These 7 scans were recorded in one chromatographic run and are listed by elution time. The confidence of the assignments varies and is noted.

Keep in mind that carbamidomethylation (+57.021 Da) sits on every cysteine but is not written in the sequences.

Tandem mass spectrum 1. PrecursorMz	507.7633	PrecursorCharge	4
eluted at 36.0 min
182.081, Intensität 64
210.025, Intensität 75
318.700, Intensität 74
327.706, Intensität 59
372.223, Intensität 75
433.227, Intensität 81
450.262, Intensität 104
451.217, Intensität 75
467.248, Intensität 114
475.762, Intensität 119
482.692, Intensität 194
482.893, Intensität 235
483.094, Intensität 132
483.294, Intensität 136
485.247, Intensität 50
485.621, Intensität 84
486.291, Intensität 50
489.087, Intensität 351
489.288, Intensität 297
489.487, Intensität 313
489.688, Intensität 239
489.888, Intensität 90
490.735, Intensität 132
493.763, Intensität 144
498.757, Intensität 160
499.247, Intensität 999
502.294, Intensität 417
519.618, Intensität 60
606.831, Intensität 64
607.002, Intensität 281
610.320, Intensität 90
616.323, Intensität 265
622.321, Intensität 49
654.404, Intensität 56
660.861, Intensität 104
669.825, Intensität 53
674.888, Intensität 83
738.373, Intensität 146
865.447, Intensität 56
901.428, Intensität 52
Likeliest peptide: none found

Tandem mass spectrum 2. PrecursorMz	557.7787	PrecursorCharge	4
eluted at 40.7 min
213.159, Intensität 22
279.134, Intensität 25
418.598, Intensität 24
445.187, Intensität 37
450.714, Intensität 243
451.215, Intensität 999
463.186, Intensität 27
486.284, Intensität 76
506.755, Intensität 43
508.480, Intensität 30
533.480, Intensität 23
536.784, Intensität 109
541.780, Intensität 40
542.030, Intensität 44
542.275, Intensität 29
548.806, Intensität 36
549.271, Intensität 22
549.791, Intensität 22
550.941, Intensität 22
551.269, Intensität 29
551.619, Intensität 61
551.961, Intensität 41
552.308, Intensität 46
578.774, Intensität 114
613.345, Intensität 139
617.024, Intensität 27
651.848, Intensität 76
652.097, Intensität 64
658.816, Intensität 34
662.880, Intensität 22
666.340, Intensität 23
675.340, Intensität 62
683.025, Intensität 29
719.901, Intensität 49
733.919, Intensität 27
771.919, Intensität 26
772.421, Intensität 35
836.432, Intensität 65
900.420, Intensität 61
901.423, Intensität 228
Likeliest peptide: CKRPAAEVEDAKTM(ox)IAVHW (confidence 0.25)
Peak annotations:
213.159, Intensität 22 (?)
279.134, Intensität 25 (?)
418.598, Intensität 24 (?)
445.187, Intensität 37 (?)
450.714, Intensität 243 (?)
451.215, Intensität 999 (?)
463.186, Intensität 27 (?)
486.284, Intensität 76 (?)
506.755, Intensität 43 (?)
508.480, Intensität 30 (?)
533.480, Intensität 23 (?)
536.784, Intensität 109 (y9^2+)
541.780, Intensität 40 (precursor-CH4SO^4+)
542.030, Intensität 44 (precursor-CH4SO^4+ 13C)
542.275, Intensität 29 (?)
548.806, Intensität 36 (?)
549.271, Intensität 22 (?)
549.791, Intensität 22 (?)
550.941, Intensität 22 (?)
551.269, Intensität 29 (?)
551.619, Intensität 61 (?)
551.961, Intensität 41 (?)
552.308, Intensität 46 (?)
578.774, Intensität 114 (b10^2+)
613.345, Intensität 139 (?)
617.024, Intensität 27 (?)
651.848, Intensität 76 (?)
652.097, Intensität 64 (?)
658.816, Intensität 34 (y11^2+)
662.880, Intensität 22 (?)
666.340, Intensität 23 (b6-H2O)
675.340, Intensität 62 (b18^3+)
683.025, Intensität 29 (?)
719.901, Intensität 49 (?)
733.919, Intensität 27 (?)
771.919, Intensität 26 (?)
772.421, Intensität 35 (?)
836.432, Intensität 65 (?)
900.420, Intensität 61 (?)
901.423, Intensität 228 (?)

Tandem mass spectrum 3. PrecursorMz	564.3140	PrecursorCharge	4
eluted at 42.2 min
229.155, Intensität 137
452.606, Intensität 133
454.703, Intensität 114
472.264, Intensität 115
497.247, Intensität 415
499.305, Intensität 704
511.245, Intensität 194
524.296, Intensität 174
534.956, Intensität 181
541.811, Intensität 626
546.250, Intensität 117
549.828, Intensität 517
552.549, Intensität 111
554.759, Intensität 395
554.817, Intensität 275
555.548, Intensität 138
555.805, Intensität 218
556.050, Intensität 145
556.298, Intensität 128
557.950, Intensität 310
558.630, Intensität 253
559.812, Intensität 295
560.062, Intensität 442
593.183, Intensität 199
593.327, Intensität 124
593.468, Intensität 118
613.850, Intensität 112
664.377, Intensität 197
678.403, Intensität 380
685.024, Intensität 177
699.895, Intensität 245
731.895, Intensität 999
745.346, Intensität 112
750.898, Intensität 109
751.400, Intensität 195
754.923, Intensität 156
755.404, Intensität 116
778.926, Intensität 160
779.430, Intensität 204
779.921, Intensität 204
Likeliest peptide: GGGRKLESAATVAERQVRQQL (confidence 0.60)
Peak annotations:
229.155, Intensität 137 (?)
452.606, Intensität 133 (?)
454.703, Intensität 114 (?)
472.264, Intensität 115 (?)
497.247, Intensität 415 (?)
499.305, Intensität 704 (?)
511.245, Intensität 194 (?)
524.296, Intensität 174 (?)
534.956, Intensität 181 (?)
541.811, Intensität 626 (?)
546.250, Intensität 117 (?)
549.828, Intensität 517 (?)
552.549, Intensität 111 (?)
554.759, Intensität 395 (?)
554.817, Intensität 275 (?)
555.548, Intensität 138 (?)
555.805, Intensität 218 (b12-NH3^2+)
556.050, Intensität 145 (?)
556.298, Intensität 128 (?)
557.950, Intensität 310 (?)
558.630, Intensität 253 (?)
559.812, Intensität 295 (precursor-H2O^4+)
560.062, Intensität 442 (precursor-NH3^4+)
593.183, Intensität 199 (?)
593.327, Intensität 124 (?)
593.468, Intensität 118 (?)
613.850, Intensität 112 (y10^2+)
664.377, Intensität 197 (y11^2+)
678.403, Intensität 380 (?)
685.024, Intensität 177 (?)
699.895, Intensität 245 (y12^2+)
731.895, Intensität 999 (?)
745.346, Intensität 112 (?)
750.898, Intensität 109 (?)
751.400, Intensität 195 (?)
754.923, Intensität 156 (?)
755.404, Intensität 116 (?)
778.926, Intensität 160 (y14^2+)
779.430, Intensität 204 (y14^2+ 13C)
779.921, Intensität 204 (?)

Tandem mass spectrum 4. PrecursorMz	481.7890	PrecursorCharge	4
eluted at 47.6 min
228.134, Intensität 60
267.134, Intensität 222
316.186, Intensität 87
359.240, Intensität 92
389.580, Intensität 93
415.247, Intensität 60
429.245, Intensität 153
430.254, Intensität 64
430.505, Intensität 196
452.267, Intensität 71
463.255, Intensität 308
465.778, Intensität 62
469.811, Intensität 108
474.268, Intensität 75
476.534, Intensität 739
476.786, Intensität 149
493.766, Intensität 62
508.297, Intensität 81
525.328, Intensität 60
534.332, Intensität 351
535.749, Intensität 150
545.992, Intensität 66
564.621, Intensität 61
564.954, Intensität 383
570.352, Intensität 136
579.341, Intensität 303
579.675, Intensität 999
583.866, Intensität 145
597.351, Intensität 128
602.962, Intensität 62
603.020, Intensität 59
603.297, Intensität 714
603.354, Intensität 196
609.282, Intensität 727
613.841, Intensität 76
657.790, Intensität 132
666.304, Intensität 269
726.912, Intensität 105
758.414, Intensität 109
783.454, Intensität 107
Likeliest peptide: TNVRSSLVEIKAPGIIAR (confidence 0.90)
Peak annotations:
228.134, Intensität 60 (?)
267.134, Intensität 222 (?)
316.186, Intensität 87 (?)
359.240, Intensität 92 (y3)
389.580, Intensität 93 (y11^3+)
415.247, Intensität 60 (?)
429.245, Intensität 153 (b8^2+)
430.254, Intensität 64 (?)
430.505, Intensität 196 (?)
452.267, Intensität 71 (?)
463.255, Intensität 308 (?)
465.778, Intensität 62 (?)
469.811, Intensität 108 (y9^2+)
474.268, Intensität 75 (?)
476.534, Intensität 739 (?)
476.786, Intensität 149 (?)
493.766, Intensität 62 (b9^2+)
508.297, Intensität 81 (?)
525.328, Intensität 60 (y10-H2O^2+)
534.332, Intensität 351 (y10^2+)
535.749, Intensität 150 (?)
545.992, Intensität 66 (?)
564.621, Intensität 61 (?)
564.954, Intensität 383 (?)
570.352, Intensität 136 (y16^3+)
579.341, Intensität 303 (?)
579.675, Intensität 999 (?)
583.866, Intensität 145 (y11^2+)
597.351, Intensität 128 (?)
602.962, Intensität 62 (?)
603.020, Intensität 59 (?)
603.297, Intensität 714 (?)
603.354, Intensität 196 (?)
609.282, Intensität 727 (?)
613.841, Intensität 76 (?)
657.790, Intensität 132 (?)
666.304, Intensität 269 (?)
726.912, Intensität 105 (b14^2+)
758.414, Intensität 109 (b7)
783.454, Intensität 107 (b15^2+)

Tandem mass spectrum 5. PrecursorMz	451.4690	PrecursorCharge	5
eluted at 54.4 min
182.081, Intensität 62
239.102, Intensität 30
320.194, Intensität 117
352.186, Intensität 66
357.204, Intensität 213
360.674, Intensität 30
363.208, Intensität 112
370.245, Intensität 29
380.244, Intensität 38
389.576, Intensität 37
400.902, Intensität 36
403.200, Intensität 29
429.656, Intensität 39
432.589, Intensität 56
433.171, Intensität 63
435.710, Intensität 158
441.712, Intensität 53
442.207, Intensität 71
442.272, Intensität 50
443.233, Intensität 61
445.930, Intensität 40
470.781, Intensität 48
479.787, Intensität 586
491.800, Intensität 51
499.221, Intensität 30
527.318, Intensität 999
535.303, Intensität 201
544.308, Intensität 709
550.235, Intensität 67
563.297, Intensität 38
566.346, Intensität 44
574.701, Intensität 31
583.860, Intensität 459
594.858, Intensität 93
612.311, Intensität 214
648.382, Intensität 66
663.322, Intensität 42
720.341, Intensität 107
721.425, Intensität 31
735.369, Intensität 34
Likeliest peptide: IKKVGDVLEAIEGGADKAKIAK (confidence 0.60)
Peak annotations:
182.081, Intensität 62 (?)
239.102, Intensität 30 (?)
320.194, Intensität 117 (y10^3+)
352.186, Intensität 66 (?)
357.204, Intensität 213 (?)
360.674, Intensität 30 (?)
363.208, Intensität 112 (y11^3+)
370.245, Intensität 29 (?)
380.244, Intensität 38 (?)
389.576, Intensität 37 (b11^3+)
400.902, Intensität 36 (y12^3+)
403.200, Intensität 29 (?)
429.656, Intensität 39 (?)
432.589, Intensität 56 (b12^3+)
433.171, Intensität 63 (?)
435.710, Intensität 158 (?)
441.712, Intensität 53 (?)
442.207, Intensität 71 (?)
442.272, Intensität 50 (y9-H2O^2+)
443.233, Intensität 61 (?)
445.930, Intensität 40 (?)
470.781, Intensität 48 (y10-H2O^2+)
479.787, Intensität 586 (y10^2+)
491.800, Intensität 51 (b9^2+)
499.221, Intensität 30 (?)
527.318, Intensität 999 (b10^2+)
535.303, Intensität 201 (y11-H2O^2+)
544.308, Intensität 709 (y11^2+)
550.235, Intensität 67 (?)
563.297, Intensität 38 (?)
566.346, Intensität 44 (?)
574.701, Intensität 31 (?)
583.860, Intensität 459 (b11^2+)
594.858, Intensität 93 (?)
612.311, Intensität 214 (?)
648.382, Intensität 66 (b12^2+)
663.322, Intensität 42 (?)
720.341, Intensität 107 (?)
721.425, Intensität 31 (?)
735.369, Intensität 34 (?)

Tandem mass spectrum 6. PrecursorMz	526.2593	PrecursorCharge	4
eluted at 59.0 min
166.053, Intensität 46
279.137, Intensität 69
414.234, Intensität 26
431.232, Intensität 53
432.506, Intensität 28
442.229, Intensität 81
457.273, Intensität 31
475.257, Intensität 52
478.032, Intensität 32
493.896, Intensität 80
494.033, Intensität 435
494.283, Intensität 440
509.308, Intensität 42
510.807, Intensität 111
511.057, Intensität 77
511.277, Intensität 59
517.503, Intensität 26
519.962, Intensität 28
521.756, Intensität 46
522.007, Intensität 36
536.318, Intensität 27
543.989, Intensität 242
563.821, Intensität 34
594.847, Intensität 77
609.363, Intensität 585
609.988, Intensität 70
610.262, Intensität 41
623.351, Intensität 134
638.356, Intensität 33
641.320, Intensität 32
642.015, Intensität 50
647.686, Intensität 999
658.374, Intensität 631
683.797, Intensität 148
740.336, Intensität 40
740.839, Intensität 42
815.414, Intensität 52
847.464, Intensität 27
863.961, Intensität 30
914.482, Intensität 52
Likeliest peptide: KRCETACPTDFLSVRVY (confidence 0.90)
Peak annotations:
166.053, Intensität 46 (?)
279.137, Intensität 69 (?)
414.234, Intensität 26 (?)
431.232, Intensität 53 (?)
432.506, Intensität 28 (?)
442.229, Intensität 81 (?)
457.273, Intensität 31 (?)
475.257, Intensität 52 (?)
478.032, Intensität 32 (?)
493.896, Intensität 80 (b12^3+)
494.033, Intensität 435 (?)
494.283, Intensität 440 (?)
509.308, Intensität 42 (?)
510.807, Intensität 111 (?)
511.057, Intensität 77 (?)
511.277, Intensität 59 (?)
517.503, Intensität 26 (?)
519.962, Intensität 28 (?)
521.756, Intensität 46 (precursor-H2O^4+)
522.007, Intensität 36 (precursor-NH3^4+)
536.318, Intensität 27 (y4)
543.989, Intensität 242 (?)
563.821, Intensität 34 (?)
594.847, Intensität 77 (?)
609.363, Intensität 585 (?)
609.988, Intensität 70 (?)
610.262, Intensität 41 (b10^2+)
623.351, Intensität 134 (y5)
638.356, Intensität 33 (?)
641.320, Intensität 32 (?)
642.015, Intensität 50 (?)
647.686, Intensität 999 (?)
658.374, Intensität 631 (?)
683.797, Intensität 148 (b11^2+)
740.336, Intensität 40 (b12^2+)
740.839, Intensität 42 (b12^2+ 13C)
815.414, Intensität 52 (?)
847.464, Intensität 27 (?)
863.961, Intensität 30 (?)
914.482, Intensität 52 (?)

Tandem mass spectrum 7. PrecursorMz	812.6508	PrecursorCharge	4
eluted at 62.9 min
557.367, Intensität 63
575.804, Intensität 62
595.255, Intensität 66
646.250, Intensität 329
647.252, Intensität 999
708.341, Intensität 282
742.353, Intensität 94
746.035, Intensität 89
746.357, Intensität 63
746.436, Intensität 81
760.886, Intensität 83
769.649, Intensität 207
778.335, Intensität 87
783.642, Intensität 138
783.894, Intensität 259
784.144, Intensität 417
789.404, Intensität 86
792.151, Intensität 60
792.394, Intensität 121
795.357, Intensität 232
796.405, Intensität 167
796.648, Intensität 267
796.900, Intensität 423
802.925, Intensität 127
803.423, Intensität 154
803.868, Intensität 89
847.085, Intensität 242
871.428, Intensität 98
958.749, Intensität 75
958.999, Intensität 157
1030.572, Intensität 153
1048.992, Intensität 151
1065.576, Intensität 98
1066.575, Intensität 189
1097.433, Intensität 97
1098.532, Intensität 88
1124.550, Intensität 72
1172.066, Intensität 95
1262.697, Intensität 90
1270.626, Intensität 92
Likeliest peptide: N(deam)GREHIPVFVSDQM(ox)VGHRLGEFSPTRTY with an M+1 precursor (confidence 0.80)
Peak annotations:
557.367, Intensität 63 (?)
575.804, Intensität 62 (b10^2+)
595.255, Intensität 66 (b5)
646.250, Intensität 329 (?)
647.252, Intensität 999 (?)
708.341, Intensität 282 (b6)
742.353, Intensität 94 (?)
746.035, Intensität 89 (?)
746.357, Intensität 63 (?)
746.436, Intensität 81 (?)
760.886, Intensität 83 (y13^2+)
769.649, Intensität 207 (?)
778.335, Intensität 87 (?)
783.642, Intensität 138 (y27^4+)
783.894, Intensität 259 (y27^4+ 13C)
784.144, Intensität 417 (y27^4+ 13C2)
789.404, Intensität 86 (?)
792.151, Intensität 60 (?)
792.394, Intensität 121 (?)
795.357, Intensität 232 (?)
796.405, Intensität 167 (precursor-CH4SO^4+)
796.648, Intensität 267 (?)
796.900, Intensität 423 (?)
802.925, Intensität 127 (?)
803.423, Intensität 154 (?)
803.868, Intensität 89 (?)
847.085, Intensität 242 (y22^3+)
871.428, Intensität 98 (y7)
958.749, Intensität 75 (?)
958.999, Intensität 157 (?)
1030.572, Intensität 153 (?)
1048.992, Intensität 151 (y18^2+)
1065.576, Intensität 98 (?)
1066.575, Intensität 189 (?)
1097.433, Intensität 97 (?)
1098.532, Intensität 88 (y19^2+)
1124.550, Intensität 72 (?)
1172.066, Intensität 95 (y20^2+)
1262.697, Intensität 90 (?)
1270.626, Intensität 92 (?)

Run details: Sample organism: Chlamydomonas reinhardtii. Experimental condition: run type: fraction series; strain: UTEX 90; material: whole-cell native extract; treatment: DSSO crosslinking (0.5 mM, 1 hour); extract: size exclusion chromatography fraction of native extract; fraction: SEC fraction 6. Protease: chymotrypsin. Peptides were fragmented with CID and the spectra were recorded on Orbitrap Fusion Lumos.